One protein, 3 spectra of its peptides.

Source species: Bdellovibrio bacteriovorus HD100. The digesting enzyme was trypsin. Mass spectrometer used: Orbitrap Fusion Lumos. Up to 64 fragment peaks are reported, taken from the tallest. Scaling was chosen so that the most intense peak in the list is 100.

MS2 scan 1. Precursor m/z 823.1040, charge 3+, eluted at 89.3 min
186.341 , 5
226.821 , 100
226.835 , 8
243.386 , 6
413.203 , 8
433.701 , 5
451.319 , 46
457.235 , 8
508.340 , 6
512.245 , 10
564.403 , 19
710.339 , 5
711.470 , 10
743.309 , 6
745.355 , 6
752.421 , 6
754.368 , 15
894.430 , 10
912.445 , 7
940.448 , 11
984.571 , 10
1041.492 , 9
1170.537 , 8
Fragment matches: 451.32: y1 +K(tmtpro), 564.40: y2 +L, 711.47: y3 +F, 984.57: y6 +GTD, 754.37: b5, 940.45: b6 +W, 1041.49: b7 +T, 1170.54: b8 +E
Rank 1: (tmtpro)-YDGGGWTELSLGTDFLK(tmtpro)
Reliability: 99%

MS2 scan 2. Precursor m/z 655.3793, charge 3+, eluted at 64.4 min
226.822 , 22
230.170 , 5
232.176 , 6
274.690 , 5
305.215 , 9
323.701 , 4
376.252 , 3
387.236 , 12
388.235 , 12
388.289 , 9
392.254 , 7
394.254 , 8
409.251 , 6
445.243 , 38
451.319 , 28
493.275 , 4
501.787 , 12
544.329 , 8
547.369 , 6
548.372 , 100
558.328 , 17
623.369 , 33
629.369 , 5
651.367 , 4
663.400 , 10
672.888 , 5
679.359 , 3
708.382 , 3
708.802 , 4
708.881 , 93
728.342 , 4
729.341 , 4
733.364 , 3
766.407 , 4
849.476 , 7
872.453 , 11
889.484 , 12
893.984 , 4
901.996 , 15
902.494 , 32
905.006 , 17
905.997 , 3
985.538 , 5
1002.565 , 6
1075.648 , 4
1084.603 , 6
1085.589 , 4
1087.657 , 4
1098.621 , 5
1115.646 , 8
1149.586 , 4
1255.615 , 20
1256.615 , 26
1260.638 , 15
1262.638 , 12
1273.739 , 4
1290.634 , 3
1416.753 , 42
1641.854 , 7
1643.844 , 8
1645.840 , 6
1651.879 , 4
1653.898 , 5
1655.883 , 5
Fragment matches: 451.32: y1 +K(tmtpro), 548.37: y2 +P, 274.69: y2++, 663.40: y3 +D, 849.48: y4 +W, 1075.65: y6 +LL, 376.25: b1 +(tmtpro)-A, 323.70: b3++ +NR, 889.48: b5 +QD, 445.24: b5++, 1002.57: b6 +L, 501.79: b6++, 1115.65: b7 +L, 558.33: b7++, 651.37: b8++ +W, 1416.75: b9 +D, 708.88: b9++, 629.37: b3-NH3, 872.45: b5-NH3, 985.54: b6-NH3, 493.28: b6-NH3++, 1098.62: b7-NH3, 1087.66: a7, 305.22: whole tag
Rank 1: (tmtpro)-ANRQDLLWDPK(tmtpro)
Reliability: 99%

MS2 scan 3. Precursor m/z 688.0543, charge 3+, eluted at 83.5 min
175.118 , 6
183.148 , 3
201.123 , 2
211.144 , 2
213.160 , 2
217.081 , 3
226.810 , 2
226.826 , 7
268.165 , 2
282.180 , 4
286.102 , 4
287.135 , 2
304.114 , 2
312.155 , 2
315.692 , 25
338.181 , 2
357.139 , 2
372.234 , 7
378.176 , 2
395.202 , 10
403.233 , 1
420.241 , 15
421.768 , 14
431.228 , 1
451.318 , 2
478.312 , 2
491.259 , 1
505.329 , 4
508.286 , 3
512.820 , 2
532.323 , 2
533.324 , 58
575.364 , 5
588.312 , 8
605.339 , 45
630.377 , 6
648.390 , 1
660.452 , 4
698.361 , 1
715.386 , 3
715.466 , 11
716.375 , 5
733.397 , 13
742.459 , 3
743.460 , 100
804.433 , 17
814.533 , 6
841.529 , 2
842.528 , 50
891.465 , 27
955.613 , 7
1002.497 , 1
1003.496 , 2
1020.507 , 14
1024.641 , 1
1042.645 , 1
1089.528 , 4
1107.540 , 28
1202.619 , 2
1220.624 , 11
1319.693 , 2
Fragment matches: 175.12: y1 +R, 338.18: y2 +Y, 395.20: y3 +G, 508.29: y4 +I, 605.34: y5 +P, 733.40: y6 +Q, 804.43: y7 +A, 891.47: y8 +S, 1020.51: y9 +E, 1107.54: y10 +S, 1220.62: y11 +L, 1319.69: y12 +V, 420.24: b1 +(tmtpro)-D, 533.32: b2 +L, 630.38: b3 +P, 743.46: b4 +L, 842.53: b5 +V, 955.61: b6 +L, 1042.65: b7 +S, 378.18: y3-NH3, 491.26: y4-NH3, 588.31: y5-NH3, 716.38: y6-NH3, 1002.50: y9-H2O, 1089.53: y10-H2O, 1202.62: y11-H2O, 1024.64: b7-H2O, 505.33: a2, 715.47: a4, 814.53: a5, 183.15: LP-CO internal, 201.12: LS internal, 211.14: LP internal, 213.16: LV internal, 217.08: SE internal, 268.17: PIG internal, 286.10: SES-H2O internal, 287.14: SAQ internal, 304.11: SES internal, 431.23: PIGY internal
Rank 1: (tmtpro)-DLPLVLSESAQPIGYR
Reliability: 99%

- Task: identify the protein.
  Uncharacterized protein (Bd2534, Q6MK76).

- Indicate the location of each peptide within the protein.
  YDGGGWTELSLGTDFLK (108-124), ANRQDLLWDPK (138-148), DLPLVLSESAQPIGYR (257-272).

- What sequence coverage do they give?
  The peptides cover 44 of the 546 residues, i.e. 8%.